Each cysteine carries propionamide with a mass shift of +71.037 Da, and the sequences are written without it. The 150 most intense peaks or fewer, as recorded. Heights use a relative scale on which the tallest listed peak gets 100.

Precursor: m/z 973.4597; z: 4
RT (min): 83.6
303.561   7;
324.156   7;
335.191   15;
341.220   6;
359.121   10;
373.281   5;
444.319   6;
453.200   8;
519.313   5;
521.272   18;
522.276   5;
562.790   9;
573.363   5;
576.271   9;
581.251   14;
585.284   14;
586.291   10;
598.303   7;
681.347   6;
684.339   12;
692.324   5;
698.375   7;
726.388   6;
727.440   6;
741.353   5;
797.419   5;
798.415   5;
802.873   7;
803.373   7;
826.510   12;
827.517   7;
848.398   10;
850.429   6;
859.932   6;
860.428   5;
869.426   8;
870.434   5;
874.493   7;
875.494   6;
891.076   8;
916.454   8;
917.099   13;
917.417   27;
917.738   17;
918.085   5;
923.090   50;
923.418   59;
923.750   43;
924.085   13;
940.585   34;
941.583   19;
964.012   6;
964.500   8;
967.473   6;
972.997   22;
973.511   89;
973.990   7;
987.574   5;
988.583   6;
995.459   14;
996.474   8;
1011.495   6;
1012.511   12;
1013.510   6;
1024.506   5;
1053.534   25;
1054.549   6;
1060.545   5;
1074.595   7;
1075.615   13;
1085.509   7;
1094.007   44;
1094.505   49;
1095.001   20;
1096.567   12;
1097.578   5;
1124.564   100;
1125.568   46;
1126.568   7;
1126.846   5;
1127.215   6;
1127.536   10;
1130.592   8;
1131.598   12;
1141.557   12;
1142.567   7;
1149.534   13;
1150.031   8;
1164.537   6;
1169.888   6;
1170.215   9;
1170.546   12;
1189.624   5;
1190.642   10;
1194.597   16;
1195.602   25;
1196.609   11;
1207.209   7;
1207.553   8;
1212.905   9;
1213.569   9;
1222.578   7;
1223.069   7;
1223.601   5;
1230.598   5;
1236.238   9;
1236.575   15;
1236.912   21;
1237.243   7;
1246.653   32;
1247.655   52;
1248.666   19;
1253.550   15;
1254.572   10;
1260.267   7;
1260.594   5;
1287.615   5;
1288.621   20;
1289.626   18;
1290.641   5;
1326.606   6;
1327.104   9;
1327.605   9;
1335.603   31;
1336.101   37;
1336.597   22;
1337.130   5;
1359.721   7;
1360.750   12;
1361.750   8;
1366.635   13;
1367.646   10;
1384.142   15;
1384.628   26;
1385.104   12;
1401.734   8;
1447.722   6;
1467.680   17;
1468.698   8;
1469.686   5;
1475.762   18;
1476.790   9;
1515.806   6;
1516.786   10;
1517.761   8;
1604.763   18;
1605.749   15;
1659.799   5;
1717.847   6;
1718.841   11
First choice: LAAQEGRPTEAPPEEQPEENLHTLEEFSYEFFR, 99%
Modified residues: none; Elemental formula: C173H252N44O59; Mass error: +0.7 ppm; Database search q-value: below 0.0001; Protein's organism: Bos taurus; Observed mass: 3889.810 Da; Residues whose order the peaks leave open: L1-A2, A3-Q4, G6-R7, P8-E10, P13-E14, E15-Q16, P17-E19, S28-Y29, E30-R33
Fragment annotation: internal PPE at 324.156, internal PPEE at 453.200, b(11)²⁺ at 562.790, y(4) at 598.303, b(7) at 726.388, y(12)²⁺ at 802.873, y(12)²⁺ iso1 at 803.373, y(6) at 848.398, y(14)²⁺ at 916.454, y(22)³⁺ at 923.090, y(22)³⁺ iso1 at 923.418, y(22)³⁺ iso2 at 923.750, y(22)³⁺ iso3 at 924.085, y(7) at 995.459, b(10) at 1053.534, y(17)-NH3²⁺ at 1085.509, y(17)²⁺ at 1094.007, y(17)²⁺ iso1 at 1094.505, y(17)²⁺ iso2 at 1095.001, b(11) at 1124.564, b(11) iso1 at 1125.568, b(11) iso2 at 1126.568, y(28)³⁺ at 1126.846, y(18)-NH3²⁺ at 1149.534, y(18)-NH3²⁺ iso1 at 1150.031, y(29)³⁺ at 1169.888, y(29)³⁺ iso1 at 1170.215, y(29)³⁺ iso2 at 1170.546, y(19)²⁺ at 1222.578, y(19)²⁺ iso1 at 1223.069, y(31)³⁺ at 1236.238, y(31)³⁺ iso1 at 1236.575, y(31)³⁺ iso2 at 1236.912, y(31)³⁺ iso3 at 1237.243, y(9) at 1253.550, b(23)-NH3²⁺ at 1254.572, y(21)-H2O²⁺ at 1326.606, y(21)-H2O²⁺ iso1 at 1327.104, y(21)-H2O²⁺ iso2 at 1327.605, y(21)²⁺ at 1335.603, y(21)²⁺ iso1 at 1336.101, y(21)²⁺ iso2 at 1336.597, y(10) at 1366.635, y(10) iso1 at 1367.646, b(25)²⁺ at 1384.142, b(14) at 1447.722, y(11) at 1467.680, y(12) at 1604.763, y(13) at 1717.847, y(13) iso1 at 1718.841

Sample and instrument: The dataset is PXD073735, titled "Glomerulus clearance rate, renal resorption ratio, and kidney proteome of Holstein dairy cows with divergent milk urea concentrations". Derived from Bos taurus. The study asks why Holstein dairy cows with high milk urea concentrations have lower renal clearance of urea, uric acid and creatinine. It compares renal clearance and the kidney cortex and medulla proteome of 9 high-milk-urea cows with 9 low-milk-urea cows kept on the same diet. Conditions of this sample: strain: German Holstein; material: kidney cortex and medulla; medium: total mixed ration, 15% crude protein. Proteins were cut into peptides with trypsin. The peptides were measured on Q Exactive HF.